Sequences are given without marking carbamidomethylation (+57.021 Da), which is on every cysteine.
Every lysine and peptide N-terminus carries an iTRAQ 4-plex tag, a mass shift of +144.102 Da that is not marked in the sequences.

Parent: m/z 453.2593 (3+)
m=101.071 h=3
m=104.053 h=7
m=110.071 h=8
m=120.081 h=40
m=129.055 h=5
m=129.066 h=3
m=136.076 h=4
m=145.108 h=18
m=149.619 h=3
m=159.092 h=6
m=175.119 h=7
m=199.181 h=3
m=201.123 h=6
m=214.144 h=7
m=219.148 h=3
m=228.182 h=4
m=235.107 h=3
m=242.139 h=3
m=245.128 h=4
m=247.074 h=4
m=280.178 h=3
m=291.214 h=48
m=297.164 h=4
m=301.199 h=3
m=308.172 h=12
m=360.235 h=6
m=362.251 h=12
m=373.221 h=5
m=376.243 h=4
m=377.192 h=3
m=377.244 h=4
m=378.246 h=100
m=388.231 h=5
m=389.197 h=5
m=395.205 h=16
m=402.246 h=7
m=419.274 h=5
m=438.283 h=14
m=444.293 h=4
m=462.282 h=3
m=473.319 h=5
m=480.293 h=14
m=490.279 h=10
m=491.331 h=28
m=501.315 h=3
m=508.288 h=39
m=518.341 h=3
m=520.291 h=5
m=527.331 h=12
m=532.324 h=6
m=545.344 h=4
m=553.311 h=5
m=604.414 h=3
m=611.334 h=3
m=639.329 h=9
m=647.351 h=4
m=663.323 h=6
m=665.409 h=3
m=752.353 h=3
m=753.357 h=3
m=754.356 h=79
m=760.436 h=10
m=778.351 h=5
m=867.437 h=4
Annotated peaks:
| m/z | ion |
|---|---|
| 104.05 | imm. M |
| 136.08 | imm. Y |
| 145.11 | whole tag |
| 201.12 | internal SL |
| 247.07 | internal MD |
| 280.18 | a1 |
| 291.21 | y1 |
| 308.17 | b1 |
| 360.24 | y2-H2O |
| 377.19 | b2-H2O |
| 378.25 | y2 |
| 395.21 | b2 |
| 473.32 | y3-H2O |
| 480.29 | a3 |
| 490.28 | b3-H2O |
| 491.33 | y3 |
| 508.29 | b3 |
| 604.41 | y4 |
| 611.33 | a4 |
| 639.33 | b4 |
| 754.36 | b5 |
| 867.44 | b6 |
Top hit: YSLMDLLSK [almost certain, 99%]
PTMs: only the fixed ones | Formula: C56[13C]6H104N12[15N]2O17S | Precursor error: -0.4 ppm | Intensity explained: 63% | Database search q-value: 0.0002 | Measured neutral mass: 1356.756 Da | Order not fixed by the main ion series: none

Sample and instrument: Taxon: Mus musculus. Sample conditions: material: sperm; itraq mix: Cmtm4 knockout and wild type. The sample was digested using trypsin. Data acquired on Q Exactive.